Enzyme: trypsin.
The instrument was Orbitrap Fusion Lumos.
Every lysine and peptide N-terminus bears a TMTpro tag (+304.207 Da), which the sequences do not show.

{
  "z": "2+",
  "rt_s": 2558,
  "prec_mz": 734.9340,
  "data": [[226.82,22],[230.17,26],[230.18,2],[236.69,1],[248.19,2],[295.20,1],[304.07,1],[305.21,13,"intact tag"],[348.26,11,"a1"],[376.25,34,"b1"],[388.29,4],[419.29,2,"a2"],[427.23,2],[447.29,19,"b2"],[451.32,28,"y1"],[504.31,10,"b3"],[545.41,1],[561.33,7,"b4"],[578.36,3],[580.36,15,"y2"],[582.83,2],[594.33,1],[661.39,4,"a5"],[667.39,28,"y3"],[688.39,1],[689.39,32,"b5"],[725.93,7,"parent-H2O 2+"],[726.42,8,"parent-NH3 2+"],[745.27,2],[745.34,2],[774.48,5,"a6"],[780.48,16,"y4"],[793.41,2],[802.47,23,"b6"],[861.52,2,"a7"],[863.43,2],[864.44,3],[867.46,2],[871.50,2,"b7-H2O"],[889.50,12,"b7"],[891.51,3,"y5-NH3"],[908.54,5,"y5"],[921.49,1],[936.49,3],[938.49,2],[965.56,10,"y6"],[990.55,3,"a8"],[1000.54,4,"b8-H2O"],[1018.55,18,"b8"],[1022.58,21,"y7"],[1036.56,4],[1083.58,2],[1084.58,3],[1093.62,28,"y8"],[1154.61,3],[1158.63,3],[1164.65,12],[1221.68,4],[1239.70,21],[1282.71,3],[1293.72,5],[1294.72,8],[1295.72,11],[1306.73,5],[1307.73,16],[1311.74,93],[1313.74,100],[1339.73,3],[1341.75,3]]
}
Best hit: AAGGQLSEK (99%)
Mods: only the fixed ones
Formula: C51[13C]14H111N13[15N]4O20
Matched intensity: 49%
Cleavages seen: 8 of 8